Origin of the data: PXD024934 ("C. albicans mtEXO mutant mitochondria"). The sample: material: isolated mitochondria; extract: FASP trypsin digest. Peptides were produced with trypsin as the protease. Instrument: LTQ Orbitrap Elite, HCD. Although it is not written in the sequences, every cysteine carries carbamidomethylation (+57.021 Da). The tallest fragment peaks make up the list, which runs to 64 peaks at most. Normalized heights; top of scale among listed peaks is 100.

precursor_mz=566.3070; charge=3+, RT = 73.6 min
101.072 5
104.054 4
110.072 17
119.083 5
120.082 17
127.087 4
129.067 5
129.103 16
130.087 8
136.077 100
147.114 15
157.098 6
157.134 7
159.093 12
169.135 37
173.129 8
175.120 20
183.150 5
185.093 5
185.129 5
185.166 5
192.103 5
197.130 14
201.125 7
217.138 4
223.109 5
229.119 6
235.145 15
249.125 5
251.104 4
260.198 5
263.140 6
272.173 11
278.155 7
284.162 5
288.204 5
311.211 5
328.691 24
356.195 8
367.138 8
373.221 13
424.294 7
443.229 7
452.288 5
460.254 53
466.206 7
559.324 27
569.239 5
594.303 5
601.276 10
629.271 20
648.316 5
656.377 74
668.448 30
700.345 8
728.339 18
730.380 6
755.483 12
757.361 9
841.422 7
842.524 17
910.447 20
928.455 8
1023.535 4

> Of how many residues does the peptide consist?
A total of 15 residues.

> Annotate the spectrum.
y1 +R at 175.120, y3 +PT at 373.221, y4 +S at 460.254, y5 +V at 559.324, y6 +P at 656.377, y6++ at 328.691, b2 +YV at 263.140, b5 +NDH at 629.271, b6 +V at 728.339, b7 +I at 841.422, b8 +S at 928.455, y3-NH3 at 356.195, y4-NH3 at 443.229, b8-H2O at 910.447, b9-H2O at 1023.535, a2 at 235.145, a5 at 601.276, a6 at 700.345, internal SP-CO at 157.098, internal PV-CO at 169.135, internal IS-CO at 173.129, internal SP at 185.093, internal PV at 197.130, internal IS at 201.125, internal PVS at 284.162, internal NDH at 367.138, internal VNDH at 466.206, imm(H) at 110.072, imm(Y) at 136.077

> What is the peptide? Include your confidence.
- YVNDHVISIPVSPTR, firm

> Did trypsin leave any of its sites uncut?
Zero missed sites.

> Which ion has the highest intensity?
The peak at m/z 136.077 is assigned to imm(Y), which represents the immonium ion of tyrosine.